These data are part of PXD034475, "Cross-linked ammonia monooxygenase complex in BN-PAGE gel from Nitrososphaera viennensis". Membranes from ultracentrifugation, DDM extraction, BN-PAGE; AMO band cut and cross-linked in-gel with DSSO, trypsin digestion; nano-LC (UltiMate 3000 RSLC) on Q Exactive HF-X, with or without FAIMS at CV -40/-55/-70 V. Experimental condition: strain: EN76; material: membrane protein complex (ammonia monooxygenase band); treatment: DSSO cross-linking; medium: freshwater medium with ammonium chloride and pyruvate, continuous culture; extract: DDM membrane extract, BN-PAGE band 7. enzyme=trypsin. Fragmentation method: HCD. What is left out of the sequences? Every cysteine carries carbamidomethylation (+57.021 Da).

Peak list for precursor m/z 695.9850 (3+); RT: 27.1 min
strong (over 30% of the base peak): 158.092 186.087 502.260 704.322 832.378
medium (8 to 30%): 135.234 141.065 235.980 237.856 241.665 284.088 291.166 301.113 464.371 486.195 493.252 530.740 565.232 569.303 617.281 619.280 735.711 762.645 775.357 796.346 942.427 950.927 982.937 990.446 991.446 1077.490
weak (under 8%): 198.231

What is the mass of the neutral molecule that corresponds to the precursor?
Take the m/z, subtract 1.00728, multiply what remains by 3, and you get 2084.933 Da.

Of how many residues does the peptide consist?
22 residues long.

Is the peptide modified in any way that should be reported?
None to report.

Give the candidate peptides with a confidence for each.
{"NADNAIHTATSGTGASDPNSGK": "99%"}

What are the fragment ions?
158.092  a2
186.087  b2
284.088  b3-NH3
291.166  y3
301.113  b3
486.195  b5
502.260  y5
617.281  y6
619.280  b13-NH3(2+)
704.322  y7
775.357  y8
832.378  y9
942.427  y20-NH3(2+)
950.927  y20(2+)
990.446  y11
991.446  b10-H2O

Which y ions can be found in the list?
y3, y5, y6, y7, y8, y9, y11 and y20.